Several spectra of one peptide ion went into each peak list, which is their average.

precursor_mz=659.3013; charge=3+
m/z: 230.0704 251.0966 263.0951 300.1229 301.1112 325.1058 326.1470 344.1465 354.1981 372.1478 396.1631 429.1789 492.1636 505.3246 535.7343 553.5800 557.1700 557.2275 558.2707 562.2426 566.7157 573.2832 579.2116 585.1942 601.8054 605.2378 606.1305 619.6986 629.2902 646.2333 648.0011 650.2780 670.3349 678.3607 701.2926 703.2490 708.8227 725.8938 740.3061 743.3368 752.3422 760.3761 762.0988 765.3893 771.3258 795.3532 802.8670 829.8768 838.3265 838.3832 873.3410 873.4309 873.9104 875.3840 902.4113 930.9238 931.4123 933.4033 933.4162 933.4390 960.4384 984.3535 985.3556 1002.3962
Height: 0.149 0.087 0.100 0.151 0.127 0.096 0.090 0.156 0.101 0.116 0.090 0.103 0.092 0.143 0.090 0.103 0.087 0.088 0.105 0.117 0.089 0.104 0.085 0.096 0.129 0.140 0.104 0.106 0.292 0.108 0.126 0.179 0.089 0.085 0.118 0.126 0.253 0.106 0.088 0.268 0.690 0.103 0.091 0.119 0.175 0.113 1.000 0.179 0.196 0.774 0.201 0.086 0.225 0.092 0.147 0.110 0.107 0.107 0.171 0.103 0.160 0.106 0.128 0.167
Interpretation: N(+0.98)GGAATSVEDLGHHAGYYR
Certainty: 99%
Modifications: deamidation on N1; Cleavages seen: 9 of 18
Fragment matches: 629.2902: y5 | 960.4384: y8 | 708.8227: y12^2 | 752.3422: y13^2 | 802.8670: y14^2 | 838.3832: y15^2 | 873.9104: y16^2 | 902.4113: y17^2 | 930.9238: y18^2 | 230.0704: b3 | 301.1112: b4 | 372.1478: b5 | 743.3368: y13-H2O^2 | 829.8768: y15-NH3^2 | 701.2926: b15-NH3^2 | 344.1465: a5 | 429.1789: int. HAGY | 931.4123: y18^2+i

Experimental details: Biological source: Zea mays. Fragmentation | CID.